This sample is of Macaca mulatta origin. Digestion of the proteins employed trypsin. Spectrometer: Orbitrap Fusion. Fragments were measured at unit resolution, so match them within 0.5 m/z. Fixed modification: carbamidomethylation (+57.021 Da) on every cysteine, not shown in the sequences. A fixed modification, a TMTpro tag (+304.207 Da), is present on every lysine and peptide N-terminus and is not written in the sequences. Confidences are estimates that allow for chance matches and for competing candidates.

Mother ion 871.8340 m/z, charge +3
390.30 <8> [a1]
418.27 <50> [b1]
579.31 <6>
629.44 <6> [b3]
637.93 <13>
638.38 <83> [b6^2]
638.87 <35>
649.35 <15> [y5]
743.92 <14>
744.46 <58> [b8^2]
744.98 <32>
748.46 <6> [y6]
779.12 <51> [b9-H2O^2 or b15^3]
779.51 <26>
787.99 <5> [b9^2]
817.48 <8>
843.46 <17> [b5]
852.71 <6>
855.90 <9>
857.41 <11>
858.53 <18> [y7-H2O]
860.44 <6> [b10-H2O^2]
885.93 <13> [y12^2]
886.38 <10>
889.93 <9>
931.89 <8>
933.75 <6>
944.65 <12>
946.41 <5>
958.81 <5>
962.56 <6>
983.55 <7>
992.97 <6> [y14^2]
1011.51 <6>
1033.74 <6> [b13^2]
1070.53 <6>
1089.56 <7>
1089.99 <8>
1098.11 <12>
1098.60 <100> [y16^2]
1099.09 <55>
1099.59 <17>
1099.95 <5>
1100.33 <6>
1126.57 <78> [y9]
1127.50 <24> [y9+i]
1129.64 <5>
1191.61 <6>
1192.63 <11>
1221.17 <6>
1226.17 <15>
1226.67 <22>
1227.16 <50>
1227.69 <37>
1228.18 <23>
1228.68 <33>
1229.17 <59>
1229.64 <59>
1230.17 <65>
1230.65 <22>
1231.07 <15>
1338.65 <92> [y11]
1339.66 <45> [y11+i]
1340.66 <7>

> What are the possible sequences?
  LPNTLKPDSYQVTLRPY (0.99)

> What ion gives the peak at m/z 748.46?
m/z 748.46 corresponds to y6, i.e. the last 6 residues (VTLRPY), charge 1+.